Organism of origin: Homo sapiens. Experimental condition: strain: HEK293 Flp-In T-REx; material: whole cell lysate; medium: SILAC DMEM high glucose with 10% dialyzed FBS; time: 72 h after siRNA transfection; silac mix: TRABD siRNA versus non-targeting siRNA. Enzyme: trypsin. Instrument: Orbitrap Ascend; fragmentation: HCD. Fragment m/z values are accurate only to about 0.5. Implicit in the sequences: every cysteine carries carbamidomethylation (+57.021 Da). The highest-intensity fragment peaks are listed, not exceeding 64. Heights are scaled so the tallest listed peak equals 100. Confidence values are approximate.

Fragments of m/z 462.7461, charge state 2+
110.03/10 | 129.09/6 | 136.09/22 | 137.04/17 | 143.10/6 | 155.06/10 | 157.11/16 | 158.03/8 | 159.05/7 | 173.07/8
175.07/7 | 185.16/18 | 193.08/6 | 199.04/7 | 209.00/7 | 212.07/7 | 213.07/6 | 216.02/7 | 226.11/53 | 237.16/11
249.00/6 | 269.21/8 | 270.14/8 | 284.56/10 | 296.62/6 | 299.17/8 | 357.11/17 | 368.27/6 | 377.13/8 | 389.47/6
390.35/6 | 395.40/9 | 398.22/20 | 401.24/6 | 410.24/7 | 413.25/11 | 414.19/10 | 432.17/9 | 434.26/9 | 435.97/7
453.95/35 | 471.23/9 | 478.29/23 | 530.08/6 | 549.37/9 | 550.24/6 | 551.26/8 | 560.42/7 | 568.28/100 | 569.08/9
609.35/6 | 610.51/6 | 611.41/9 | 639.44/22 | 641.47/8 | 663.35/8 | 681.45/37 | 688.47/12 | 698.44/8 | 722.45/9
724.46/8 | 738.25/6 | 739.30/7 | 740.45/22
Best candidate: GSVLPNSDK[Label:13C(6)15N(2)]
Assignment confidence: almost certain, 99%
Formula: C32[13C]6H65N9[15N]2O15
Theoretical neutral mass: 923.4804 Da
Precursor error: -2.9 ppm
Bonds covered: 7 of 8
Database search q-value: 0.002
Source protein: Sterol carrier protein 2 (SCP2, P22307)
Location: 483-491
Neutral mass: 923.478 Da
Order taken from the database: S2-V3
Marked peaks: 568.28: y5; 226.11: b3-18; 681.45: y6; 453.95: p-18^2; 357.11: y3; 284.56: y5^2; 155.06: y1; 569.08: y5 M+1; 471.23: y4; 434.26: y8^2; 663.35: y6-18; 270.14: y2; 216.02: a3